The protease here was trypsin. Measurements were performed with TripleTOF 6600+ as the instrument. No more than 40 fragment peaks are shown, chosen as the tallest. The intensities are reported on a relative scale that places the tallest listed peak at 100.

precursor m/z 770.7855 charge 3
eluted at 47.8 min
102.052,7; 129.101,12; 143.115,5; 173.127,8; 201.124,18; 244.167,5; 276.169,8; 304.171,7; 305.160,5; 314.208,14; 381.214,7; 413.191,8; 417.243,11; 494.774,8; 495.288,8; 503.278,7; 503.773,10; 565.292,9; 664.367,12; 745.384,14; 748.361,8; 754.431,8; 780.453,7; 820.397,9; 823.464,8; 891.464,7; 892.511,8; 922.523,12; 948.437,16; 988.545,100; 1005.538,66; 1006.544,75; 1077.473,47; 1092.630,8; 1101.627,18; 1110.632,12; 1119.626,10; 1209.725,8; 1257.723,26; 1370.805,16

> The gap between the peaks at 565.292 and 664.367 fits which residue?
A residue mass of 99.068, that of valine (V), matches the observed gap of 99.075.

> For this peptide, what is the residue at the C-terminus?
The residue is lysine (K).

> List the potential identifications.
SIIAQGIASVIGVLPNLVSAYPK - confident, 99%

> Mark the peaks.
988.55	y9
1257.72	y12
201.12	b2
1101.63	y10
1370.81	y13
314.21	b3
1110.63	b12
129.10	y1-H2O
922.52	b10-H2O
664.37	y6
565.29	y5
1209.73	b13
173.13	a2
494.77	y9++
495.29	b5-H2O
754.43	b8
823.46	b9-H2O
1092.63	b12-H2O
244.17	y2

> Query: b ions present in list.
b2, b3, b8, b12 and b13.

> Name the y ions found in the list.
y2, y5, y6, y9, y10, y12 and y13.

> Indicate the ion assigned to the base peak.
m/z 988.545 = y9; the last 9 residues (PNLVSAYPK), charge 1+.

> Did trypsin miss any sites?
No.